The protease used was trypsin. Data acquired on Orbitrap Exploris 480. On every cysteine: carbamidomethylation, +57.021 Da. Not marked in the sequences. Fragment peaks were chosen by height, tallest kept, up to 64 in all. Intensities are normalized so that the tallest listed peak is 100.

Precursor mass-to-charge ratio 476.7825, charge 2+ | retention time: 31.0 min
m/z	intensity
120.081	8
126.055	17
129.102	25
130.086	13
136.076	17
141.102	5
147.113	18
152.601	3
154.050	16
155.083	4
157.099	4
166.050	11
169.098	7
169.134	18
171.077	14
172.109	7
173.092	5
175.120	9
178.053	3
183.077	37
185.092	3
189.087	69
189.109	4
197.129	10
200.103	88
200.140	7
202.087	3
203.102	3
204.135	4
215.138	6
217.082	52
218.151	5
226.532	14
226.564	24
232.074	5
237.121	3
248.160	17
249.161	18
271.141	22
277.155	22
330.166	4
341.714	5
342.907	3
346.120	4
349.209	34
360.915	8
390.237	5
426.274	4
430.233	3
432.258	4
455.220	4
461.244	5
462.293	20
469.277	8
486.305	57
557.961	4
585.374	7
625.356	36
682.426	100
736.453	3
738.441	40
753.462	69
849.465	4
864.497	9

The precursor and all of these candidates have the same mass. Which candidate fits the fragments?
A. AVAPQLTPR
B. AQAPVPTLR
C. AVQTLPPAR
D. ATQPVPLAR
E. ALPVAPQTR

Final answer: B, AQAPVPTLR. For the b and y ions, the match counts are 2 for A, 8 for B, 1 for C, 2 for D and 1 for E.

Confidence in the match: confident, 99%
Peaks accounted for: y1+ 175.120 | y4+ 486.305 | y5+ 585.374 | y6+ 682.426 | y6++ 341.714 | y7+ 753.462 | b2+ 200.103 | b3+ 271.141 | y4-NH3+ 469.277 | y8-NH3+ 864.497 | y8-H2O++ 432.258 | b2-NH3+ 183.077 | a2+ 172.109
Probably mixed in: SELYITTK (2+, m/z 477.76): y1+ 147.113 | b2+ 217.082 | y2+ 248.160 | b3+ 330.166 | y3+ 349.209 | y4+ 462.293 | y5+ 625.356 | y6+ 738.441